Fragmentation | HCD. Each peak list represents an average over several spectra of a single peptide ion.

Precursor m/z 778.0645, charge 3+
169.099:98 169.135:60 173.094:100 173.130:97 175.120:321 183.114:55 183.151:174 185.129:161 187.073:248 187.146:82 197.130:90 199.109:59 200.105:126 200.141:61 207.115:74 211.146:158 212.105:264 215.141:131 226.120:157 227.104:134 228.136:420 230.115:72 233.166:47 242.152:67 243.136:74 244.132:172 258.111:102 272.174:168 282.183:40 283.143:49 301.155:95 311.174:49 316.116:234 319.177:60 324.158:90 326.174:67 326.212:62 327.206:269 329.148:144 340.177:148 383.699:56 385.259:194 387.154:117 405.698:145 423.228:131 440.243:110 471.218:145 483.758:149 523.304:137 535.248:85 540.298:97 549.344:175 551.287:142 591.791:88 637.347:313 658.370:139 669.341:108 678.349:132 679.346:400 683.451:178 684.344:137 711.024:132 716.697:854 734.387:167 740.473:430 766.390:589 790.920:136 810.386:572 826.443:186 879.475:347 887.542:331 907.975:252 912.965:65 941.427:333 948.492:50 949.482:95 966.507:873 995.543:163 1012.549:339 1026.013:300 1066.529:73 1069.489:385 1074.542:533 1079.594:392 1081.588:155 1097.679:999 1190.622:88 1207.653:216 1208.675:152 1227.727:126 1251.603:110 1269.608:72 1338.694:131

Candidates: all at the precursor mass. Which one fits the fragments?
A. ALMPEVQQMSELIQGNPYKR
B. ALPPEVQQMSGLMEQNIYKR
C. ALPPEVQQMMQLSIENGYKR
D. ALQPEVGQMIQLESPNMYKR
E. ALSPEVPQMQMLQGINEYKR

C fits best. Tally of matched b and y ions: 4 for A, 9 for B, 19 for C, 3 for D and 6 for E.

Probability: 99%
Labelled peaks: y8 = 966.507 | y18+++ = 716.697 | y6 = 766.390 | y18++ = 1074.542 | int(PPEVQQ) = 679.346 | y9 = 1079.594 | y7 = 879.475 | y1 = 175.120 | y5 = 637.347 | y17++ = 1026.013 | y10 = 1207.653 | b2 = 185.129 | y10 isotope = 1208.675 | y8++ = 483.758 | int(PPEVQ) = 551.287 | y4 = 523.304 | y17+++ = 684.344 | int(PPEV) = 423.228 | y11 = 1338.694 | y7++ = 440.243 | y9++ = 540.298 | y8-NH3 = 949.482 | int(PPE) = 324.158 | y10-NH3 = 1190.622 | int(PEV) = 326.174 | y15++ = 912.965 | y5++ = 319.177 | y6++ = 383.699 | y8-H2O = 948.492 | b3 = 282.183